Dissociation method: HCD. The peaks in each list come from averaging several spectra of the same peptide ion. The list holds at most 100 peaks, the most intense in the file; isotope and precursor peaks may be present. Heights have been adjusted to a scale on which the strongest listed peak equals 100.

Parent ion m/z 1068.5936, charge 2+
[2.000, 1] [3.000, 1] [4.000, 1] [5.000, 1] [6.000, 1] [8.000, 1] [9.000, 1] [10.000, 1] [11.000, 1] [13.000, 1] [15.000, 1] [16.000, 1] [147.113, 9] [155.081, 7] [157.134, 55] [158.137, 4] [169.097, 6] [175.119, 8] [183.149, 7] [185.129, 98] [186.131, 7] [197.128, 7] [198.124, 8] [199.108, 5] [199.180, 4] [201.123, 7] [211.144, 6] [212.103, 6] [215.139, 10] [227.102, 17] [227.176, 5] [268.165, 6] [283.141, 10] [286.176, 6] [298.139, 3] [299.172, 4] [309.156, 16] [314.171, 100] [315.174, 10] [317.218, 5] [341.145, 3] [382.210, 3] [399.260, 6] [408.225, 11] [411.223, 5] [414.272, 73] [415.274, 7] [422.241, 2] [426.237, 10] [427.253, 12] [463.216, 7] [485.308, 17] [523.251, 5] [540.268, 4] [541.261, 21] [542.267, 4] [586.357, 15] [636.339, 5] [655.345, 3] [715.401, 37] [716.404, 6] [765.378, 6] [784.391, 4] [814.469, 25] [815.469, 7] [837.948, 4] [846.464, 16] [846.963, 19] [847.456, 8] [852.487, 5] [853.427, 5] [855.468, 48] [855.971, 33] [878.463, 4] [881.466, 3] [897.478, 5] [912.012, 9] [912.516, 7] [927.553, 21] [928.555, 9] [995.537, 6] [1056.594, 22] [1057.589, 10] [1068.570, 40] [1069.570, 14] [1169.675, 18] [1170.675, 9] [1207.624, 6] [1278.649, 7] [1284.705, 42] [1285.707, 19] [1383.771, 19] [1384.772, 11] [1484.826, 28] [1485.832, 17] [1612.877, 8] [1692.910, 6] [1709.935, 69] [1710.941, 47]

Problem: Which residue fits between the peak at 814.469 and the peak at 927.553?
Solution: Spacing 113.084 -> leucine or isoleucine (L/I), residue mass 113.084.

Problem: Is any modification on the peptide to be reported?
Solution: No.

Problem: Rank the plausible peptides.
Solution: ALELPQTVDLEIVETAPGIK (99%)

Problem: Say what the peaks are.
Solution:
314.171  b3
185.129  b2
414.272  y4
1709.935  y16
157.134  a2
855.468  y16++
1710.941  y16 isotope
1284.705  y12
715.401  y7
855.971  y16++ isotope
1484.826  y14
814.469  y8
1056.594  y10
541.261  internal PQTVD
927.553  y9
1383.771  y13
1285.707  y12 isotope
846.963  y16-NH3++
1169.675  y11
1485.832  y14 isotope
485.308  y5
846.464  y16-H2O++
586.357  y6
427.253  b4
1384.772  y13 isotope
1057.589  y10 isotope
426.237  internal PQTV
315.174  b3 isotope
1170.675  y11 isotope
912.012  y17++
928.555  y9 isotope
147.113  y1
847.456  y16-NH3++ isotope
1612.877  y15
815.469  y8 isotope
186.131  b2 isotope
155.081  internal PG
415.274  y4 isotope
201.123  internal TV
183.149  internal LP-CO
912.516  y17++ isotope
211.144  internal LP
268.165  internal PGI
399.260  a4
169.097  internal AP
716.404  y7 isotope
1692.910  y16-NH3
286.176  a3
317.218  y3
852.487  b8
542.267  internal PQTVD isotope
158.137  a2 isotope

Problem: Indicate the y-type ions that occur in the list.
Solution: y1, y3, y4, y5, y6, y7, y8, y9, y10, y11, y12, y13, y14, y15, y16 and y17.

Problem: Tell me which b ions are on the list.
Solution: b2, b3, b4 and b8.